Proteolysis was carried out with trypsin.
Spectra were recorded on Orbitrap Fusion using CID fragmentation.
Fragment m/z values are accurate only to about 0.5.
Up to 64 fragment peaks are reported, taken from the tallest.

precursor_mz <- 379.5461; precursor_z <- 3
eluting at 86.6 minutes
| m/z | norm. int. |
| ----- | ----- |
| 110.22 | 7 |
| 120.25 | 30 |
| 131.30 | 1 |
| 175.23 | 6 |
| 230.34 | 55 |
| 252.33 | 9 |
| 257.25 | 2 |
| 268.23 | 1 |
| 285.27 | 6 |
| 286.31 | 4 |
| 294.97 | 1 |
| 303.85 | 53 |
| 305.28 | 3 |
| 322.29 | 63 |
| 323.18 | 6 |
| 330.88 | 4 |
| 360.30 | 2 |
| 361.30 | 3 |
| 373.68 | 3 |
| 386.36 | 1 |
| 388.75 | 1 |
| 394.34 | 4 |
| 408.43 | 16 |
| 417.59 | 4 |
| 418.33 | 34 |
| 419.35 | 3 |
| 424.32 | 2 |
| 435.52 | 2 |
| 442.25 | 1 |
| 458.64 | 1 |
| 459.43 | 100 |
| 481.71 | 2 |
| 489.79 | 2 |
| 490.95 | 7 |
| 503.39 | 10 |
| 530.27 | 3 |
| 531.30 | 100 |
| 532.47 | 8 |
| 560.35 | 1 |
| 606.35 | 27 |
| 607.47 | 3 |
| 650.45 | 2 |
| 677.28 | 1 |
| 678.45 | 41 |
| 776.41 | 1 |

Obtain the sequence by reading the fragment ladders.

Converting the precursor at m/z 379.5461 (3+) to neutral mass gives 1135.616 Da.

Take water plus a proton (19.018) as the start and read the y series from the C-terminus:
y1 175.23: +156.21 = R
y2 322.29: +147.06 = F
y3 459.43: +137.14 = H
y4 606.35: +146.92 = F
Gap between the last y ion and the whole peptide (MH+): 530.27 = possibly D + W, after taking off the terminal +229.16

Take a proton (1.007) as the start and read the b series from the N-terminus:
b1 361.30: +360.29 = M with the terminal +229.16
b2 418.33: +57.03 = G
b3 531.30: +112.97 = L/I
b4 678.45: +147.15 = F
Last b ion to MH+ minus water: 440.16 = residues not identified by this step

This spectrum was matched to [TMT6plex]-MGIFHFR, which has a computed mass of 1135.616 Da. The mass differences alone cannot distinguish L from I.

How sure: almost certain
Marked peaks: 110.22 (Imm-H); 120.25 (Imm-F); 175.23 (y1); 230.34 (y3++); 303.85 (y4++); 305.28 (y2-NH3); 322.29 (y2); 330.88 (b4-H2O++); 361.30 (b1); 373.68 (prec-H2O+++); 408.43 (b5++); 418.33 (b2); 419.35 (b2 13C); 459.43 (y3); 503.39 (a3); 531.30 (b3); 532.47 (b3 13C); 606.35 (y4); 607.47 (y4 13C); 678.45 (b4)